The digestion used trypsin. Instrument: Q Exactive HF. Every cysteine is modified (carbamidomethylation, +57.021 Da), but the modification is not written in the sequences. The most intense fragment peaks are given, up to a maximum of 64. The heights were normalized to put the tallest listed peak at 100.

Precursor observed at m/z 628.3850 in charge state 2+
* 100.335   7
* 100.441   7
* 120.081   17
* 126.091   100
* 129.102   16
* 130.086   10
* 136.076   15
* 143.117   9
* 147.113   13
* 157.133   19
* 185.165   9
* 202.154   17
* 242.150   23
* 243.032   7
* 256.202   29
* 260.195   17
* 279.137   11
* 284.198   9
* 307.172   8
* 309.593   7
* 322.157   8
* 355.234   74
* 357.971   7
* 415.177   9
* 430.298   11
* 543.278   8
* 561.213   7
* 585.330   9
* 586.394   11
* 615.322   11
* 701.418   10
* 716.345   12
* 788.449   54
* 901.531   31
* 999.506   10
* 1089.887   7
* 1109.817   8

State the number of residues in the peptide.
The peptide is 12 residues long.

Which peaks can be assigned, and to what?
{"147.11": "y1 +K", "260.20": "y2 +L", "430.30": "y4 +AV", "586.39": "y6 +GV", "701.42": "y7 +D", "788.45": "y8 +S", "901.53": "y9 +L", "355.23": "b3 +LAK[Acetyl]", "129.10": "y1-H2O", "130.09": "y1-NH3", "157.13": "a2", "284.20": "int. AVL", "126.09": "imm K(ac)-NH3", "143.12": "imm K(ac)"}

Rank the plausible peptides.
LAK[Acetyl]LSDGVAVLK
Chance of being right: 98%

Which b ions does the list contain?
b3.

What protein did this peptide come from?
60 kDa heat shock protein, mitochondrial (Hspd1, P63038), residues 394 to 405.

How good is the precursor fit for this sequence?
The calculated m/z equals 628.3846; accordingly, the error equals +0.6 ppm.